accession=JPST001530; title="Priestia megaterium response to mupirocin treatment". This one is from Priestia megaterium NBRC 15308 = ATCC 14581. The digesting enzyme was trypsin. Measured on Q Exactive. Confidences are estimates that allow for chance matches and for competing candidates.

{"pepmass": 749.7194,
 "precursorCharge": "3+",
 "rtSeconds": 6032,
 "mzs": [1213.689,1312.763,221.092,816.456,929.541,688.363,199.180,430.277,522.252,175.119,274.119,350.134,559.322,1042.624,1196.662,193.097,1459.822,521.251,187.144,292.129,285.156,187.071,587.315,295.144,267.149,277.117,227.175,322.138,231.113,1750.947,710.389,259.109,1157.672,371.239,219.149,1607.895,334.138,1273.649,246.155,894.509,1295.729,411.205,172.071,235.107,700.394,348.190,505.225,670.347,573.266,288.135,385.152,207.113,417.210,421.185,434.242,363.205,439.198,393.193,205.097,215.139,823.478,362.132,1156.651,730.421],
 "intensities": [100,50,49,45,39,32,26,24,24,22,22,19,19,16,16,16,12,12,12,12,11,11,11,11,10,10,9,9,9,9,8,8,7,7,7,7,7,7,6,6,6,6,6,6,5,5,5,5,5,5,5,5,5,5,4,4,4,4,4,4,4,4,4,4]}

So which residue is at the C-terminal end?
Arginine (R).

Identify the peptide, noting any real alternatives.
YGEFGSFFVGNLLKEEAIAR (prob. 99%)

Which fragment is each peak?
m/z 175.12: y1
m/z 246.16: y2
m/z 430.28: y4
m/z 559.32: y5
m/z 688.36: y6
m/z 816.46: y7
m/z 929.54: y8
m/z 1042.62: y9
m/z 1213.69: y11
m/z 1312.76: y12
m/z 1459.82: y13
m/z 730.42: y13^2
m/z 1750.95: y16
m/z 221.09: b2
m/z 350.13: b3
m/z 670.35: y6-H2O
m/z 1196.66: y11-NH3
m/z 1295.73: y12-NH3
m/z 193.10: a2
m/z 322.14: a3
m/z 172.07: int(GN)
m/z 187.07: int(GE)
m/z 199.18: int(LL-CO)
m/z 205.10: int(FG)
m/z 207.11: int(SF-CO)
m/z 227.18: int(LL)
m/z 235.11: int(SF)
m/z 259.11: int(EF-H2O)
m/z 267.15: int(FF-CO)
m/z 274.12: int(FGS-H2O)
m/z 277.12: int(EF)
m/z 285.16: int(GNL)
m/z 292.13: int(FGS)
m/z 295.14: int(FF)
m/z 334.14: int(GEF)
m/z 439.20: int(FGSF)